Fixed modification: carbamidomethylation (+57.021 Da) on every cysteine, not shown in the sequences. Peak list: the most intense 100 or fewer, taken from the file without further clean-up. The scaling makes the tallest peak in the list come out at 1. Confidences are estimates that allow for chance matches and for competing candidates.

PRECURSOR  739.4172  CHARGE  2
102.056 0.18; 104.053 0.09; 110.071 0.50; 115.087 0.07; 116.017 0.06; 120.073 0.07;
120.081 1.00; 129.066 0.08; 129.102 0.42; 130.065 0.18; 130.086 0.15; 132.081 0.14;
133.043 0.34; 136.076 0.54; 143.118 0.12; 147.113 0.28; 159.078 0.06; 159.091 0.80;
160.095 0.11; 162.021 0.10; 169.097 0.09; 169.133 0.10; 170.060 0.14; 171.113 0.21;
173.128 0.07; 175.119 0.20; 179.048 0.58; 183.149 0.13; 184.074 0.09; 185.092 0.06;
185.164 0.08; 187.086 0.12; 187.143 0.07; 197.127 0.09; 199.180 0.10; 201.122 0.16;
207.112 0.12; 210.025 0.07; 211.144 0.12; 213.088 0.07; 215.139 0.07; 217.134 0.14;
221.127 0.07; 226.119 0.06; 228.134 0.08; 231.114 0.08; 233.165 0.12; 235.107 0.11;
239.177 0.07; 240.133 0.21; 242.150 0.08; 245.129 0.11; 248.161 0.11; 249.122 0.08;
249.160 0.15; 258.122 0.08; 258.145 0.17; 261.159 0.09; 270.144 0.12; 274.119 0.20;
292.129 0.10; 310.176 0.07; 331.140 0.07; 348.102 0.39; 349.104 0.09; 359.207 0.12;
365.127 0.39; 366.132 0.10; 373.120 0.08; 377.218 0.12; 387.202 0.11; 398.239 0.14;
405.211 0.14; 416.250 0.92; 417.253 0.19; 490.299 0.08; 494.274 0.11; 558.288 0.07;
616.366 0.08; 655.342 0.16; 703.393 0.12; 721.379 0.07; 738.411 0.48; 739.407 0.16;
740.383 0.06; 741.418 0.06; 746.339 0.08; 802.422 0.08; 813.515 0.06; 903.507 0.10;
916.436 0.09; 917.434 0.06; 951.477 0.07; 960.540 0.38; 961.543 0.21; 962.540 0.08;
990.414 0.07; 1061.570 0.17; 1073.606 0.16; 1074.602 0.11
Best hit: IGSFLGSLSSLPATK
Reliability: 99%
Share of listed intensity explained: 36%
Cleavages seen: 10 of 14
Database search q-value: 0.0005
Protein: Acetyl-CoA acetyltransferase 1 (ACAT1, A0AC11ET03)
Organism: Ovis aries
Neutral mass: 1476.820 Da
Termini: one end was not made by the enzyme
Stretches of unproven order: I1-G2, S7-L8, S10-L11, P12-A13
Annotation: {"120.081": "Imm-F", "129.102": "y1-H2O", "130.086": "y1-NH3", "143.118": "a2", "147.113": "y1", "171.113": "b2", "240.133": "b3-H2O", "248.161": "y2", "258.145": "b3", "270.144": "internal PAT", "274.119": "internal GSF-H2O", "292.129": "internal GSF", "377.218": "a4", "387.202": "b4-H2O", "398.239": "y4-H2O", "405.211": "b4", "416.250": "y4", "417.253": "y4 isotope", "616.366": "y6", "703.393": "y7", "903.507": "y9", "960.540": "y10", "961.543": "y10 isotope", "962.540": "y10 2nd isotope", "1073.606": "y11", "1074.602": "y11 isotope"}

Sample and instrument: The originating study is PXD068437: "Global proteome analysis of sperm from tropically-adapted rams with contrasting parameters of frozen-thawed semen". The sample comes from Ovis aries. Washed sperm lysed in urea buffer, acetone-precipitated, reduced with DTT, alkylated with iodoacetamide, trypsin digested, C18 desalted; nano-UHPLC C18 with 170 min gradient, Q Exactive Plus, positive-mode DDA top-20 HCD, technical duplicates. Sample details: strain: hair sheep. Peptides were generated by digestion with trypsin. The experiment used Q Exactive Plus as its mass spectrometer.